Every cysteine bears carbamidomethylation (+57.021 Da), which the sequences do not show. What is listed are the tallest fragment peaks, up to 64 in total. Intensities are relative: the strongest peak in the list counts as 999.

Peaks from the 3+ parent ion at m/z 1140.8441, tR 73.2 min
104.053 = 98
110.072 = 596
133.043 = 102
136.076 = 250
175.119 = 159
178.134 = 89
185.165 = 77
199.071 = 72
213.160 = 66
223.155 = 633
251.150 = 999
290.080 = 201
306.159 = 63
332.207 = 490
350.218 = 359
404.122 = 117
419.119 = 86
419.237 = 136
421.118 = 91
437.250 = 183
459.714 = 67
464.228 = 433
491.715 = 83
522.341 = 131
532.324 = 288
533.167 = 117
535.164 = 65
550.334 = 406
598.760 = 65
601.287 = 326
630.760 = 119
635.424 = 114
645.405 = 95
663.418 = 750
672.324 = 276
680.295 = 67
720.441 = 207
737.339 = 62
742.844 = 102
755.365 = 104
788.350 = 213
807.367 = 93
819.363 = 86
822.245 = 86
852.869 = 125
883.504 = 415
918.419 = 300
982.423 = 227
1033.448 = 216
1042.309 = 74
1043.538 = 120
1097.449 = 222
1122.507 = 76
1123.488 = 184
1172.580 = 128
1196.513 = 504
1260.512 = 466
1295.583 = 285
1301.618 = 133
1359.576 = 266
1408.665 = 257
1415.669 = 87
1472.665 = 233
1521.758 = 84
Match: HLVSLIGYCEENCEMILVYDYM[Oxidation]AHGTMR
Reliability: very strong
Competing matches: none
Modifications: oxidation on M22; Elemental formula: C147H226N38O46S5; Calculated mass: 3419.5117 Da; Precursor error: -0.4 ppm; Explained intensity: 90%; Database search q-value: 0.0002; Stretches of unproven order: H1-L2, M15-I16, G25-T26
Identified fragments:
y1 175.119
y2 306.159
y4 464.228
y5 601.287
y6 672.324
y7 819.363
y8 982.423
y8^2 491.715
y9 1097.449
y10 1260.512
y10^2 630.760
y11 1359.576
y11^2 680.295
y12 1472.665
b2 251.150
b3 350.218
b4 437.250
b5 550.334
b6 663.418
b7 720.441
b8 883.504
b9 1043.538
b10 1172.580
b11 1301.618
b12 1415.669
b13^2 788.350
b14^2 852.869
y7-CH4SO 755.365
y8-CH4SO 918.419
y8-CH4SO^2 459.714
y9-CH4SO 1033.448
y10-CH4SO 1196.513
y10-CH4SO^2 598.760
y11-CH4SO 1295.583
y12-CH4SO 1408.665
y13-CH4SO 1521.758
b4-H2O 419.237
b5-H2O 532.324
b6-H2O 645.405
a2 223.155
a5 522.341
a6 635.424
internal LV-CO 185.165
internal LV 213.160
internal CE 290.080
internal ENC 404.122
internal CEM 421.118
internal CEEN 533.167
internal NCEM 535.164
M immonium 104.053
H immonium 110.072
C(cam) immonium 133.043
Y immonium 136.076

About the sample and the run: Peptides were generated by digestion with trypsin. The fragmentation method was HCD, and the measurements were made on Q Exactive HF.